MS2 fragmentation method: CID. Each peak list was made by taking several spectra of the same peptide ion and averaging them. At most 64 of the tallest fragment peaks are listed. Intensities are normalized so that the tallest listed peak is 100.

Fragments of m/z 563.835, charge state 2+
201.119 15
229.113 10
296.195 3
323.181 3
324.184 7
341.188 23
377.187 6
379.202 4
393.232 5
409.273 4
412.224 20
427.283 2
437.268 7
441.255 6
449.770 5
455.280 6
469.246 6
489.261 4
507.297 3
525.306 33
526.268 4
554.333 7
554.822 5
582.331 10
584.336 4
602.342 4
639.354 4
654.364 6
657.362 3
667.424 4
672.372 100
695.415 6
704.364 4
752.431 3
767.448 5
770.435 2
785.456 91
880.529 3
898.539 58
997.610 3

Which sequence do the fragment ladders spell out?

Precursor (2+) at m/z 563.835: neutral mass 1125.655 Da.

For the y series, read from the C-terminus and start from water plus a proton (19.018):
y(n) 341.188: +322.170 = a gap, left open
y(n) 412.224: +71.036 = A
y(n) 525.306: +113.082 = L/I
y(n) 672.372: +147.066 = F
y(n) 785.456: +113.084 = L/I
y(n) 898.539: +113.083 = L/I
y(n) 997.610: +99.071 = V
Gap from the last y ion to MH+: 129.05 = E

Reading the b ions from the N-terminus, with a proton (1.007) as the start:
b2 229.113: +228.106 = maybe D + L/I, or E + V, or M + P, or N + N; order not shown
b4 455.280: +226.167 = perhaps L/I + L/I
b5 602.342: +147.062 = F

Together the steps give EVLLFLA[322.170 Da], with each open stretch written as its mass. L stands for leucine or isoleucine, which have the same mass.

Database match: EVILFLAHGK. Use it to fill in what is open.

322.170 Da is HGK, whose residues add up to 322.175.
Peptide mass: 1125.655 Da (calculated).

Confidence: 99%
Peaks accounted for:
201.119 a2
229.113 b2
323.181 y3-H2O
324.184 b3-H2O
341.188 y3
379.202 int(LAHG)
393.232 y7^2
412.224 y4
427.283 a4
437.268 b4-H2O
441.255 y8-NH3^2
449.770 y8^2
455.280 b4
469.246 int(FLAH)
525.306 y5
554.822 p-H2O^2
584.336 b5-H2O
602.342 b5
672.372 y6
785.456 y7
898.539 y8
997.610 y9